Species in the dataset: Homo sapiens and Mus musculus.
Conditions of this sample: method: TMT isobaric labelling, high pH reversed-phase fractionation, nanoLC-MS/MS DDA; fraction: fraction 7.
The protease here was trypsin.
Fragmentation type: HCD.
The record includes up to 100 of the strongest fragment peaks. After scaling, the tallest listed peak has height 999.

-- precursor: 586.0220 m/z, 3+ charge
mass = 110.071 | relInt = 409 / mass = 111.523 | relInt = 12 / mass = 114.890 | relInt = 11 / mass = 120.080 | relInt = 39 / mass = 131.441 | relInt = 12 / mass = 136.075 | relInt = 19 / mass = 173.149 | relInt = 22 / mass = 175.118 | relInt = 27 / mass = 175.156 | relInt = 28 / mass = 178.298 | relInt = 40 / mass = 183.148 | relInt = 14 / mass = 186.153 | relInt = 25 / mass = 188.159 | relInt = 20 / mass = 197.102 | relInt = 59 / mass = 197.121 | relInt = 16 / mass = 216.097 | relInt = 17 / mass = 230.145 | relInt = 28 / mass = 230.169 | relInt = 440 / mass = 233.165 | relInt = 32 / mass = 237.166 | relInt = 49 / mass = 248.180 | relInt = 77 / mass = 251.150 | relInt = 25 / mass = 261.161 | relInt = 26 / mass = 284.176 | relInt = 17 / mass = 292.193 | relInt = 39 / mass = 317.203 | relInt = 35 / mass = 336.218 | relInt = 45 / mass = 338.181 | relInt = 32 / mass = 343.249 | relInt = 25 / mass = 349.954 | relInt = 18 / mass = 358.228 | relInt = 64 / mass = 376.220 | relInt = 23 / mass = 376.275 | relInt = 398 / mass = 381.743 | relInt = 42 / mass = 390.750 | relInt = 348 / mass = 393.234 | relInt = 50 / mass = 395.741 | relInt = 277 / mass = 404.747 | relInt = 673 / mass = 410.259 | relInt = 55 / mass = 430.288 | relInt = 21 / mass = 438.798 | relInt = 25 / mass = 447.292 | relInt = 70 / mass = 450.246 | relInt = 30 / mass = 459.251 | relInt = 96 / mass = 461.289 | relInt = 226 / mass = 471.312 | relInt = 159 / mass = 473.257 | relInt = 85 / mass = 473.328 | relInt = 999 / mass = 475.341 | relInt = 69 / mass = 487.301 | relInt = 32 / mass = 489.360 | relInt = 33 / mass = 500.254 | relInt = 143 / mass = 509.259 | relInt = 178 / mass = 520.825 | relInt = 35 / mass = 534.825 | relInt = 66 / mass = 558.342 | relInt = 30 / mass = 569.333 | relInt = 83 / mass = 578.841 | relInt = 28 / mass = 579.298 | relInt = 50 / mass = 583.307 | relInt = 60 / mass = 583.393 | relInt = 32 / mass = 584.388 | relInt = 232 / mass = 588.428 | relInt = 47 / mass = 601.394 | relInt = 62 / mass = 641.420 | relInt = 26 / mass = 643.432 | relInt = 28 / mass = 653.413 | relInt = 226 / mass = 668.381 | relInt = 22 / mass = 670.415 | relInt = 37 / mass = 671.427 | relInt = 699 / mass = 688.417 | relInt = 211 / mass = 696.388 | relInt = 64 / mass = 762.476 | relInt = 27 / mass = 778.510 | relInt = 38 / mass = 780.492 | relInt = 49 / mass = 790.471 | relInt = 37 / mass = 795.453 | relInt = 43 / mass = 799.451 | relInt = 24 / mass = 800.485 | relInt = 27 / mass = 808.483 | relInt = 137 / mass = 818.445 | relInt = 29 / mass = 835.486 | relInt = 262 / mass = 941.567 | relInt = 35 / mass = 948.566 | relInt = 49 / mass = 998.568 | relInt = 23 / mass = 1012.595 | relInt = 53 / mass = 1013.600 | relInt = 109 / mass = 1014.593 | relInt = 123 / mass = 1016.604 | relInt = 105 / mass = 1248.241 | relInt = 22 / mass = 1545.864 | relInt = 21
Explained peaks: 376.275 y1 +K[TMT6plex] | 473.328 y2 +P | 237.166 y2(2+) | 688.417 y4 +SQ | 835.486 y5 +F | 948.566 y6 +L | 358.228 b1 +[TMT6plex]-Q | 471.312 b2 +I | 671.427 b4 +IS | 808.483 b5 +H | 404.747 b5(2+) | 461.289 b6(2+) +L | 534.825 b7(2+) +F | 653.413 b4-H2O | 790.471 b5-H2O | 395.741 b5-H2O(2+) | 569.333 b8-H2O(2+) | 643.432 a4 | 780.492 a5 | 216.097 int SQ | 233.165 int LF-CO | 251.150 int HL | 261.161 int LF | 338.181 int ISH | 110.071 H immonium | 120.080 F immonium | 230.169 cleaved tag
Candidate: [TMT6plex]-QIISHLFSQPK[TMT6plex] (confidence 99%)
Formula: C76[13C]8H136N18[15N]2O20
Precursor mass error: -0.4 ppm
Bonds covered: 8 of 10
Protein: Nuclear pore complex protein Nup160 (Nup160, Q9Z0W3)
Location: 800-810